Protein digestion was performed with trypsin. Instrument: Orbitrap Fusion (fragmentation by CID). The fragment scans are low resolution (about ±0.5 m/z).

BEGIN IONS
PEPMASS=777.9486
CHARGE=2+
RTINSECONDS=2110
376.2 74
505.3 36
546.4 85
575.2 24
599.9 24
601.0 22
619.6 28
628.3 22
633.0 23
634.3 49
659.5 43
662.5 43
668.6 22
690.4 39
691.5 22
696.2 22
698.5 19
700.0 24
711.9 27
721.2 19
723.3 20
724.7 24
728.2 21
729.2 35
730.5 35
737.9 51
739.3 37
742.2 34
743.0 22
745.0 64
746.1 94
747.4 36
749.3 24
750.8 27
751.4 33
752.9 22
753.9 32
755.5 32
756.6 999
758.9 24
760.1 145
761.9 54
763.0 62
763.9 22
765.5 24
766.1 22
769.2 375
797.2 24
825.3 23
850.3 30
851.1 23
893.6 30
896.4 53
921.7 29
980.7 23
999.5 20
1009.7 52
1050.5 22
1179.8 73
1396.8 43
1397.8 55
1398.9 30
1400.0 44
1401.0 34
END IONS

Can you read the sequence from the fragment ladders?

The precursor is at m/z 777.9486, its charge is 2+, and its neutral mass is 1553.883 Da.

Reading from the C-terminal end, the y series starts at water plus a proton (19.018):
y1 376.2: +357.2 = K(+229.16)
y 546.4: +170.2 = a gap that fits A + V, or G + L/I (order open)
y 659.5: +113.1 = L/I
y 730.5: +71.0 = A
y 893.6: +163.1 = Y
y 980.7: +87.1 = S
Delta (MH+ - last y): 574.2 = residues not identified by this step

b ions read from the N-terminal end; the starting point is a proton (1.007):
b 575.2: +574.2 = residues not identified by this step
b 662.5: +87.3 = S
b 825.3: +162.8 = Y
b 896.4: +71.1 = A
b 1009.7: +113.3 = L/I
b 1179.8: +170.1 = a gap that fits A + V, or G + L/I (order open)
Step from the last b ion to MH+ less water: 357.1 = K(+229.16)

What the steps support is [574.2]SYAL[170.1]K[TMT6plex]; they leave the rest open. Read L as L or I.

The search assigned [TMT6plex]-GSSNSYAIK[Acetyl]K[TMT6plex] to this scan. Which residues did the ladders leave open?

[TMT6plex]-GSSN weighs 574.291, for the gap of 574.2.
K[Acetyl] weighs 170.106, for the gap of 170.1.
Total: 1553.882 Da calculated, 1553.883 Da from the precursor.

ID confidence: 0.99
Assigned peaks: 376.2 is y1 | 546.4 is y2 | 575.2 is b4 | 659.5 is y3 | 662.5 is b5 | 730.5 is y4 | 769.2 is precursor-H2O++ | 825.3 is b6 | 893.6 is y5 | 896.4 is b7 | 980.7 is y6 | 1009.7 is b8 | 1179.8 is b9